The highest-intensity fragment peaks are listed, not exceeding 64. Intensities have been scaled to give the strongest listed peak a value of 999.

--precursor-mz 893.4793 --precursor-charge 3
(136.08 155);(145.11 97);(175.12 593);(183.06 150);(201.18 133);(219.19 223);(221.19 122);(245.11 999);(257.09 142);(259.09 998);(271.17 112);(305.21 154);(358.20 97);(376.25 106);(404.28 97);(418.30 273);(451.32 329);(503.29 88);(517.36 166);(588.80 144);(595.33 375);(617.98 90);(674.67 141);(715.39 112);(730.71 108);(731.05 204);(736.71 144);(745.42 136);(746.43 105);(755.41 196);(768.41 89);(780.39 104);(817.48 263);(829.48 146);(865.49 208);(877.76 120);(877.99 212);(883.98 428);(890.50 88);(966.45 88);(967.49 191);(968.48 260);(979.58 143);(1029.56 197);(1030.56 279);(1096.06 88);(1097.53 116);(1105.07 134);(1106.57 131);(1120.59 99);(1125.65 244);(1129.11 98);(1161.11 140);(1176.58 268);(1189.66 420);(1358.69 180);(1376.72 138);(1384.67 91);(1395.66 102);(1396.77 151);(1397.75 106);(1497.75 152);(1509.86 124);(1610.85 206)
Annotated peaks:
y1: 451.32
y3: 745.42
y5++: 503.29
y7: 1189.66
y7++: 595.33
b1: 418.30
b2: 517.36
b4: 746.43
b9: 1176.58
y7-CH4SO: 1125.65
b11-H2O: 1358.69
Candidate: [iTRAQ8plex]-LVNDGSGNDISIPSFLM[Oxidation]FK[iTRAQ8plex]
Estimated probability: 99%
Chemical formula: C106[13C]14H192N28[15N]2O36S
Mass error: -3.2 ppm
Explained intensity: 21%
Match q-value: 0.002
Source protein: PA domain-containing protein (PHATRDRAFT_46131, B7G059)
Location: 150-168
Species: Phaeodactylum tricornutum
Measured neutral mass: 2677.416 Da
Residues whose order the peaks leave open: N3-D4, G5-D9, I10-I12, P13-S14, F15-L16, M17-F18

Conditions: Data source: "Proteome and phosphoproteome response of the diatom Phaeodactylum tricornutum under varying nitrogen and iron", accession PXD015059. The sample was prepared from Phaeodactylum tricornutum. Experimental condition: material: cells. Digested with trypsin. The mass spectrometer used for acquisition was LTQ Orbitrap Velos.